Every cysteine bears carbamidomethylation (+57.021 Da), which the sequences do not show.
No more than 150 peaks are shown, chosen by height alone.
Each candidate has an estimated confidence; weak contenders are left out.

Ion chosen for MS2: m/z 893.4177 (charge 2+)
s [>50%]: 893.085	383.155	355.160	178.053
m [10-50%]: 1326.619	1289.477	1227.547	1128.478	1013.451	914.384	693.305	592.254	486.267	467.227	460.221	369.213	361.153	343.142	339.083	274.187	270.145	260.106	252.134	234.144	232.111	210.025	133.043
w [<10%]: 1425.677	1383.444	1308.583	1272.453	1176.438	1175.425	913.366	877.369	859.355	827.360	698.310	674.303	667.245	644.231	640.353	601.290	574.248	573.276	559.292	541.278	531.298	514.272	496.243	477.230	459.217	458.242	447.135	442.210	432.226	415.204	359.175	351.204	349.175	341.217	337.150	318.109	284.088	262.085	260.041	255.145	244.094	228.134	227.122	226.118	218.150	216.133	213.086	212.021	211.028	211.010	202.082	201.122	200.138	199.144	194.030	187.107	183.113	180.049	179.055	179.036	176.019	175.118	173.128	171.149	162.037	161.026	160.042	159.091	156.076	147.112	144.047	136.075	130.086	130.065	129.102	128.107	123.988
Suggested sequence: VTCVVVDVSED[-18.0106]DPDVR
ID confidence: 0.70
Also possible: VTCVVVDVSE[-18.0106]DDPDVR 0.15; VTCVVVDVSEDD[-18.0106]PDVR 0.05
The fragments leave the site open.
Species: Mus musculus
Ion assignments, assuming the first: imm. C(cam) at 133.04; a2 at 173.13; y1 at 175.12; b2-H2O at 183.11; b2 at 201.12; y2 at 274.19; b3-H2O at 343.14; int. CVV at 359.18; b3 at 361.15; a4 at 432.23; b4-H2O at 442.21; int. CVVV at 458.24; b4 at 460.22; y4 at 486.27; a5 at 531.30; b5-H2O at 541.28; b5 at 559.29; y5 at 601.29; b6-H2O at 640.35; y6 at 698.31; y8 at 914.38; y9 at 1013.45; y10 at 1128.48; y11 at 1227.55; y12 at 1326.62; y13 at 1425.68

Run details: Source species: Mus musculus. Conditions of this sample: strain: C57BL/6J; material: testis; time: 8 weeks of age; extract: calmodulin immunoprecipitation eluate. Digest: trypsin. Spectra from Q Exactive HF. Charge deconvolution was applied to those fragments whose charge was readable.